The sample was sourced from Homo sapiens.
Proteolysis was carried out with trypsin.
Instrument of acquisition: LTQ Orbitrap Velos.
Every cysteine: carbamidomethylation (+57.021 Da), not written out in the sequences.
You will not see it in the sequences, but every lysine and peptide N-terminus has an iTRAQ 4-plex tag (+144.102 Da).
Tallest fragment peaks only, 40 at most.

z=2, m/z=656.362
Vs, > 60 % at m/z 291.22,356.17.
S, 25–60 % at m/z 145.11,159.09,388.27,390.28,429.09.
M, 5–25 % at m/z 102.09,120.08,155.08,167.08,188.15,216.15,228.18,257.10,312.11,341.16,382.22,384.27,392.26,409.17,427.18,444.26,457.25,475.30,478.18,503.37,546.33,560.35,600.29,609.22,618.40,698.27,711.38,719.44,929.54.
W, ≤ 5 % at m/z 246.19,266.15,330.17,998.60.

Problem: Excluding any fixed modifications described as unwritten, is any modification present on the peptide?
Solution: Yes: phosphorylation on S3.

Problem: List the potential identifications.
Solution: APS[Phospho]LTDLVK - fairly high, 95%

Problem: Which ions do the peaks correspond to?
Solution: {"188.15": "a1", "216.15": "b1", "291.22": "y1", "330.17": "int(LTD)", "382.22": "b3-H3PO4", "390.28": "y2", "503.37": "y3", "618.40": "y4", "711.38": "b6-H3PO4", "719.44": "y5", "998.60": "y8-H3PO4"}